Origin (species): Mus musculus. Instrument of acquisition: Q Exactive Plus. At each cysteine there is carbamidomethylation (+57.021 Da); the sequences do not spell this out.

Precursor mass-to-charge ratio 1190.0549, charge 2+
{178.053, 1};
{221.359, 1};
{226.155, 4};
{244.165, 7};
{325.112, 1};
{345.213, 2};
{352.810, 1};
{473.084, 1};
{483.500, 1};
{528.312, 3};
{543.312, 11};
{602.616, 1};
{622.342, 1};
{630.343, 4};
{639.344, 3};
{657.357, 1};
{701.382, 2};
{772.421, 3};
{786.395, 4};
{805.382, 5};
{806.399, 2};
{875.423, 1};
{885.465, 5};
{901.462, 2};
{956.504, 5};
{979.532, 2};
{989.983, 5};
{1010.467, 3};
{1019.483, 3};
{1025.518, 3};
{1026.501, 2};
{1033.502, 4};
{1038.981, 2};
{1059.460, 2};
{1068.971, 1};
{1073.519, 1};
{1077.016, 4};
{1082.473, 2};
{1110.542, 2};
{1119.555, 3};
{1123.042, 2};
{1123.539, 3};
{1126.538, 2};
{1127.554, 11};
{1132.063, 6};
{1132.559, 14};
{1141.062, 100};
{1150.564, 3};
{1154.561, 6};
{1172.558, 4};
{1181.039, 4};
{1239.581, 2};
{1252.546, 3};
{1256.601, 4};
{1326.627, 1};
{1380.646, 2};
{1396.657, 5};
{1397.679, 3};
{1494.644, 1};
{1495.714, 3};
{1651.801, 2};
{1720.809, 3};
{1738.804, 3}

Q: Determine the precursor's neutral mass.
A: 2378.095 Da, which is the difference m/z − 1.00728 multiplied by 2.

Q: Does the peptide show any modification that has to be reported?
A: Yes, namely phosphorylation on S10.

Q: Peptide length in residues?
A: Length: 22 residues.

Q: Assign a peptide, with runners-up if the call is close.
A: KSSPKEEVAS[Phospho]EPEEAASPTTPK
ID confidence: very strong

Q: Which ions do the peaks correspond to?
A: prec-H3PO4 2+ at 1141.062; y5 at 543.312; y11 at 1127.554; y2 at 244.165; b11-H3PO4 at 1154.561; b8 at 885.465; b9 at 956.504; y14-H3PO4 at 1396.657; y19-H3PO4 2+ at 989.983; prec-H2O 2+ at 1181.039; y6 at 630.343; y21-H3PO4 2+ at 1077.016; b7 at 786.395; y12 at 1256.601; y2-H2O at 226.155; y20-H3PO4 2+ at 1033.502; b11 at 1252.546; y14-H3PO4 iso1 at 1397.679; b17-H3PO4 at 1738.804; b5 at 528.312; b10-H3PO4 at 1025.518; b20-H3PO4 2+ at 1019.483; y15-H3PO4 at 1495.714; y8 at 772.421; b6-H2O at 639.344; y7 at 701.382; y3 at 345.213; y20 2+ at 1082.473; y11-NH3 at 1110.542; b20-H2O 2+ at 1059.460; y9 at 901.462; b16-H3PO4 at 1651.801; y12-NH3 at 1239.581; y19 2+ at 1038.981; b13-H3PO4 at 1380.646; b6 at 657.357; y14 at 1494.644

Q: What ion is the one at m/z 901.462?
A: m/z 901.462 corresponds to y9, i.e. the last 9 residues (EAASPTTPK), charge 1+.

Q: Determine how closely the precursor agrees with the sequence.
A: m/z calculated: 1190.0518. Resulting error: +2.6 ppm.

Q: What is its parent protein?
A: Nucleolar protein 56 (Nop56, Q9D6Z1), residues 527 to 548.